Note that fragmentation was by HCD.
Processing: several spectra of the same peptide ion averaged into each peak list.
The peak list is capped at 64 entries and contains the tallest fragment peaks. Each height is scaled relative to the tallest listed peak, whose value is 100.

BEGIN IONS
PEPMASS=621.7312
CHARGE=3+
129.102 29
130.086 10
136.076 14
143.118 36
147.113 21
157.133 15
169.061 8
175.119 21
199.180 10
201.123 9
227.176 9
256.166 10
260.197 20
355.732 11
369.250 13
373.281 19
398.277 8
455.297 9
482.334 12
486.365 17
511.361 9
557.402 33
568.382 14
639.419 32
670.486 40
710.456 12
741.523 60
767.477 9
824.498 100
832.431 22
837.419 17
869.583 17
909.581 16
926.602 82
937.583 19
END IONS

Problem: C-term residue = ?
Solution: K, that is, lysine.

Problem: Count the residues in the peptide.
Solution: It contains 20 residues.

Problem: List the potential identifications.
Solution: KVAVLGAAGGIGQALALLLK
Probability correct: 0.99

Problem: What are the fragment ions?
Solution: b10 = 824.498 | y9 = 926.602 | y7 = 741.523 | y6 = 670.486 | y5 = 557.402 | b7 = 639.419 | y1-H2O = 129.102 | y1 = 147.113 | y2 = 260.197 | b11 = 937.583 | y3 = 373.281 | y4 = 486.365 | y8 = 869.583 | y9-NH3 = 909.581 | b6 = 568.382 | ALAL internal = 369.250 | b8 = 710.456 | b8 2+ = 355.732 | y1-NH3 = 130.086 | LL-CO internal = 199.180 | ALA internal = 256.166 | b9 = 767.477 | y9-NH3 2+ = 455.297 | b5 = 511.361 | LL internal = 227.176 | b4 = 398.277

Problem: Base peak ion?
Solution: The identity of the m/z 824.498 peak is b10: the first 10 residues (KVAVLGAAGG), charge 1+.